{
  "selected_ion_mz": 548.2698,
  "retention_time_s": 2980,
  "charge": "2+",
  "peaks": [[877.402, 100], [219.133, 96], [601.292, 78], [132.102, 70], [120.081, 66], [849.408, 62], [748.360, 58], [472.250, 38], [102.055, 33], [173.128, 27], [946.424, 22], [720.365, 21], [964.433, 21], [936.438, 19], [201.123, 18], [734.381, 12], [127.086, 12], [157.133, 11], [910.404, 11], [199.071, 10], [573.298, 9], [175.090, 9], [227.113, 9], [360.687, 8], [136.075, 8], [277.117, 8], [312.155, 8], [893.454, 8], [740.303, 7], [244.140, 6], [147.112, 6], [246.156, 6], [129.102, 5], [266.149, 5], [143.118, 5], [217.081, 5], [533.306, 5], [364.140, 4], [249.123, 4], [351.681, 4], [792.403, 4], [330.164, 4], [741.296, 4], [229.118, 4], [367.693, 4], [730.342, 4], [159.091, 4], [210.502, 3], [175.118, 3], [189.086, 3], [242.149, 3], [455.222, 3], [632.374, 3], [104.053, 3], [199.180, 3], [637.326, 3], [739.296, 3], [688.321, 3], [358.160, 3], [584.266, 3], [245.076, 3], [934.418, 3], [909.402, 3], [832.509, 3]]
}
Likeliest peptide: SRIDEFESL
Confidence in the match: very strong, 99%
Chemical formula: C47H74N12O18
Theoretical neutral mass: 1094.5244 Da
Mass error: +0.6 ppm
Cleavages seen: 6 of 8
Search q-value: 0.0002
Protein match: Radixin-like (LOC116291125, A0A6P8HCD8)
Fragment ions: 132.102 (y1+ +L); 219.133 (y2+ +S); 244.140 (b2+ +SR); 472.250 (b4+ +ID); 601.292 (b5+ +E); 748.360 (b6+ +F); 877.402 (b7+ +E); 964.433 (b8+ +S); 201.123 (y2-H2O+); 330.164 (y3-H2O+); 227.113 (b2-NH3+); 455.222 (b4-NH3+); 584.266 (b5-NH3+); 946.424 (b8-H2O+); 573.298 (a5+); 720.365 (a6+); 849.408 (a7+); 936.438 (a8+); 189.086 (int. ES-CO); 199.071 (int. ES-H2O); 217.081 (int. ES); 229.118 (int. ID); 245.076 (int. DE); 249.123 (int. EF-CO); 277.117 (int. EF); 358.160 (int. IDE); 102.055 (immonium E); 120.081 (immonium F)

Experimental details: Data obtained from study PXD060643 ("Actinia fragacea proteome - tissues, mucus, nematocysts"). This one is from Actinia fragacea. Cleavage enzyme: trypsin. The experiment used Q Exactive HF as its mass spectrometer.